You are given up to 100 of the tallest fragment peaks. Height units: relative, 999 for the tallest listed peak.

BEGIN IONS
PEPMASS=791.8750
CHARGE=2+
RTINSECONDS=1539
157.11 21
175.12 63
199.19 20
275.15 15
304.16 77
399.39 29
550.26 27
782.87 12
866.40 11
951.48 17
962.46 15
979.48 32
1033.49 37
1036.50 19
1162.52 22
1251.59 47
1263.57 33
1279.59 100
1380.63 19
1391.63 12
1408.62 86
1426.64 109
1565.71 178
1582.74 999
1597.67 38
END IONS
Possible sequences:
1. RYTEASGTLGNEER (99%)
Mods: none
Molecular formula: C64H103N21O26
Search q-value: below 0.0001
Species: Schistosoma mansoni
Observed mass: 1581.735 Da
Ion assignments: 157.11 (y1-H2O) | 175.12 (y1) | 304.16 (y2) | 550.26 (b4) | 782.87 (prec-H2O²⁺) | 866.40 (b8) | 951.48 (a9) | 962.46 (y9) | 979.48 (b9) | 1033.49 (y10) | 1036.50 (b10) | 1162.52 (y11) | 1251.59 (a12) | 1263.57 (y12) | 1279.59 (b12) | 1380.63 (a13) | 1408.62 (b13) | 1426.64 (y13) | 1582.74 (prec)

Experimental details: Biological source: Schistosoma mansoni. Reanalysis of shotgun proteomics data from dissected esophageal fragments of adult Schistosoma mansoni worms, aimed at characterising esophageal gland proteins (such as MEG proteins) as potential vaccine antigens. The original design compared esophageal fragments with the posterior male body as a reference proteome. Sample details: material: esophageal fragment of adult worm; time: adult, 45 days after mouse infection. Enzyme used for proteolysis: trypsin. These spectra were measured on Q Exactive HF.